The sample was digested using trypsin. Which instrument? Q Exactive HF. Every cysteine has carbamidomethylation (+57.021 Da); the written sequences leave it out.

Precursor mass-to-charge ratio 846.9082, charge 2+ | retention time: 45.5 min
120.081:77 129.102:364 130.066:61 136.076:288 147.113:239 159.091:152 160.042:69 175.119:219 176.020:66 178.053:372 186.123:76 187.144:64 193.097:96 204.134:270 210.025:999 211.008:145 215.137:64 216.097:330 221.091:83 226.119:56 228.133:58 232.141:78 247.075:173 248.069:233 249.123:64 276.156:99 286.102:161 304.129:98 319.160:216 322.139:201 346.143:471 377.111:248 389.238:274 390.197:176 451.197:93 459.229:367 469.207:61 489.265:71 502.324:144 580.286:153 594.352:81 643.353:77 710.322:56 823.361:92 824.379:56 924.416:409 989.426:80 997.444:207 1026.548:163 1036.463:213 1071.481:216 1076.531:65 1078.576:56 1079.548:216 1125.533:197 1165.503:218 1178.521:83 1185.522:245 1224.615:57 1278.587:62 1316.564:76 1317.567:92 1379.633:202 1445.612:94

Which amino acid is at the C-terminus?
K (lysine).

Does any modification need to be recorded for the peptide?
None.

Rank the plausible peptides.
GYTFVKDETYVADGK (prob. 99%)

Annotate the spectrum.
m/z 129.10: y1-H2O
m/z 136.08: Y immonium
m/z 204.13: y2
m/z 147.11: y1
m/z 319.16: y3
m/z 997.44: y9
m/z 322.14: b3
m/z 1125.53: y10
m/z 390.20: y4
m/z 304.13: b3-H2O
m/z 193.10: a2
m/z 451.20: b4-H2O
m/z 221.09: b2
m/z 120.08: F immonium
m/z 186.12: y2-H2O
m/z 489.27: y5
m/z 469.21: b4
m/z 1224.62: y11
Probably co-isolated: SCEMNFTNEGGYAGR, charge 2, m/z 846.84; its peaks: y1 175.12, y2 232.14, b2 248.07, b3 377.11, y6 580.29, y8 823.36, y9 924.42, y10 1071.48, y11 1185.52, y12 1316.56, y13 1445.61